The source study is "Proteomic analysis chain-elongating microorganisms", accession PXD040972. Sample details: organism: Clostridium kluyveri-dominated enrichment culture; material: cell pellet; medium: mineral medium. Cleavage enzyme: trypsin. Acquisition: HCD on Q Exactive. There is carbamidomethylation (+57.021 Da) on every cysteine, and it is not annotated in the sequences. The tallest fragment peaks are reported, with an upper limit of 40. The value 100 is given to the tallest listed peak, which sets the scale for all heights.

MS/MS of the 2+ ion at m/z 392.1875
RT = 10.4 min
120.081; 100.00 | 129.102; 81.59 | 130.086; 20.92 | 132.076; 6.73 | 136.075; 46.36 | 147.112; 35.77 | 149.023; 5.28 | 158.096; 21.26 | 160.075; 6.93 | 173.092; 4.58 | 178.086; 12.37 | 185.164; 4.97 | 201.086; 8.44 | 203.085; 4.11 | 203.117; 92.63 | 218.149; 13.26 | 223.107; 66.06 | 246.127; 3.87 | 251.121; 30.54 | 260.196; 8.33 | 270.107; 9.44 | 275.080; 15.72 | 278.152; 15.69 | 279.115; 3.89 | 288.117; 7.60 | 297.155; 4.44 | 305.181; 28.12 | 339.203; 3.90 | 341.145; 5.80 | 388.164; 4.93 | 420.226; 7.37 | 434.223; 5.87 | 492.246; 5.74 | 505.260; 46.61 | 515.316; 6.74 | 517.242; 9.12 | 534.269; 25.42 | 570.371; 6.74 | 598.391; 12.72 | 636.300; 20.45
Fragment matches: 120.08 [immonium F], 129.10 [y1-H2O], 130.09 [y1-NH3], 147.11 [y1], 218.15 [y2], 251.12 [a2], 270.11 [internal AES-H2O], 279.12 [b2], 288.12 [internal AES], 305.18 [y3], 434.22 [y4], 505.26 [y5], 636.30 [y6]
Possible identities:
  FMAESAK: confident
Mass error: -3.6 ppm; Intensity explained: 49%; Bond coverage: 6 of 6; Neutral mass: 782.360 Da; Order taken from the database: none